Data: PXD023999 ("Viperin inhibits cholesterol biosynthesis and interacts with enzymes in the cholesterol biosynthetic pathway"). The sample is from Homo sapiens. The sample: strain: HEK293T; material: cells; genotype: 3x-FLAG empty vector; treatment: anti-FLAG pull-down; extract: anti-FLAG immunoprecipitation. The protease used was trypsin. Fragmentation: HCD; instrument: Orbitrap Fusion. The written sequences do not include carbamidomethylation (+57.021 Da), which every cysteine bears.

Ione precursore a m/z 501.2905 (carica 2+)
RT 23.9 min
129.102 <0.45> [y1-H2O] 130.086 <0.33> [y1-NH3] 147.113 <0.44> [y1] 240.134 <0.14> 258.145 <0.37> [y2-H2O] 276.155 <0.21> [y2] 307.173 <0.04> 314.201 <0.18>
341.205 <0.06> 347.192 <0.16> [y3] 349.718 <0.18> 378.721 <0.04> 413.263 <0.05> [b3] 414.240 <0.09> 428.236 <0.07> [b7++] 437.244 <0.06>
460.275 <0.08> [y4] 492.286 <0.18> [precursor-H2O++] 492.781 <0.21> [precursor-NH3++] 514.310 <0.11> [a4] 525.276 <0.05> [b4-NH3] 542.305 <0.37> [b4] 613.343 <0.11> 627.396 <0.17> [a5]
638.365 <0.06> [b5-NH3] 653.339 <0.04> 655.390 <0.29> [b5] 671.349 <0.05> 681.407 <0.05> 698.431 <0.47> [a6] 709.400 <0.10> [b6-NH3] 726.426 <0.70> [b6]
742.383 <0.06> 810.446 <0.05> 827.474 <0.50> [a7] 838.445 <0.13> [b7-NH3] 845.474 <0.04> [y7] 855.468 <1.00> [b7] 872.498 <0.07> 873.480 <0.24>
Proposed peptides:
1) RKQELAEK (99%)
Modified residues: none
Formula: C42H76N14O14
Theoretical neutral mass: 1000.5665 Da
Precursor mass error: -0.1 ppm
Backbone bonds with an ion: 6 of 7
Protein: E3 ubiquitin-protein ligase TRIM21 (TRIM21, P19474)
Location: 148-155
Organism: Homo sapiens
Observed mass: 1000.566 Da
Order taken from the database: K2-Q3